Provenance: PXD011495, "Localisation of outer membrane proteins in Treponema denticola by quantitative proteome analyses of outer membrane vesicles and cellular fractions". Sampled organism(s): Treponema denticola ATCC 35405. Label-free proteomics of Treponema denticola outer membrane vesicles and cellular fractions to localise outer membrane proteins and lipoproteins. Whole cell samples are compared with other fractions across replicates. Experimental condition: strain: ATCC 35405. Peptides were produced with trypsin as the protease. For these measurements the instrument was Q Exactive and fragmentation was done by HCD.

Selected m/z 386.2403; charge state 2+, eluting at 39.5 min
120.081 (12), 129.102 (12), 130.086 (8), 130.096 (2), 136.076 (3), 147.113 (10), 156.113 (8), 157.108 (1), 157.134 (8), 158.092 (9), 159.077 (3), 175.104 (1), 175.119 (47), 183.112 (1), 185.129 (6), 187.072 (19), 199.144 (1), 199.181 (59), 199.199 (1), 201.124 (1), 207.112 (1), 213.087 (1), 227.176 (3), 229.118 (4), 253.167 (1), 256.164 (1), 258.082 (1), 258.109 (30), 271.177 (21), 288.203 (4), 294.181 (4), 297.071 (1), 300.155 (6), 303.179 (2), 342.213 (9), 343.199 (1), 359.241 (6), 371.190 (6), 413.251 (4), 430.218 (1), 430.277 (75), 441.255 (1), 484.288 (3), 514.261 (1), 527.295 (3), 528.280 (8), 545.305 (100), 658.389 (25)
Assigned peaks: 545.305: y5, 430.277: y4, 199.181: a2, 175.119: y1, 258.109: int DAA, 658.389: y6, 271.177: y2-17, 187.072: int DA, 158.092: y1-17, 342.213: y3-17, 157.134: int AI-28, 528.280: y5-17, 359.241: y3, 300.155: int IDA, 185.129: int AI, 371.190: int IDAA, 288.203: y2, 229.118: int ID, 413.251: y4-17, 159.077: int DA-28, 227.176: b2, 527.295: y5-18, 157.108: y1-18, 256.164: int AAI, 201.124: int ID-28
Proposed peptides:
* IIDAAIR (99%)
Theoretical neutral mass: 770.4650 Da; Mass error: +1.3 ppm; Explained intensity: 85%; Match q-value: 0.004; Protein match: Adenine phosphoribosyltransferase (apt, Q73M27); Residues the ladder does not order: none